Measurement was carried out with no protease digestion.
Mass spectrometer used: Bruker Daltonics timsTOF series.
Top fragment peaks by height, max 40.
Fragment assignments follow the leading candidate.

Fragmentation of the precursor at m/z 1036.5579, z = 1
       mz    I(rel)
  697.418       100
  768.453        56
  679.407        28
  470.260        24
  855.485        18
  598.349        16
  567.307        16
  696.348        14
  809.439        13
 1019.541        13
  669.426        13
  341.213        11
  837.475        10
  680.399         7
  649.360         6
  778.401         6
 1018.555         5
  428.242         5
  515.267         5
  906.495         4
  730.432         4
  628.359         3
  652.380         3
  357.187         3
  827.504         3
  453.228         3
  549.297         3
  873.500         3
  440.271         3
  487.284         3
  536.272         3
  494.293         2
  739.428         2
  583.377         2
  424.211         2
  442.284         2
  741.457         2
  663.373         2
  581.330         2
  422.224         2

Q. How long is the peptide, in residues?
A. 9 residues long.

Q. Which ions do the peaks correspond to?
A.
y5: 567.307
y6 +E: 696.348
y7 +I: 809.439
b3 +NLI: 341.213
b4 +E: 470.260
b5 +K: 598.349
b6 +V: 697.418
b7 +A: 768.453
b8 +S: 855.485
y5-H2O: 549.297
b4-NH3: 453.228
b6-H2O: 679.407
b8-H2O: 837.475
a6: 669.426
p-H2O: 1018.555
int EKVA: 428.242
b6-H2O 13C: 680.399

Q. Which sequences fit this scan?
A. NLIEKVASY
Confidence in the match: confident

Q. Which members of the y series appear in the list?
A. y5, y6 and y7.

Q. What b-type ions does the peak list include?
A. b3, b4, b5, b6, b7 and b8.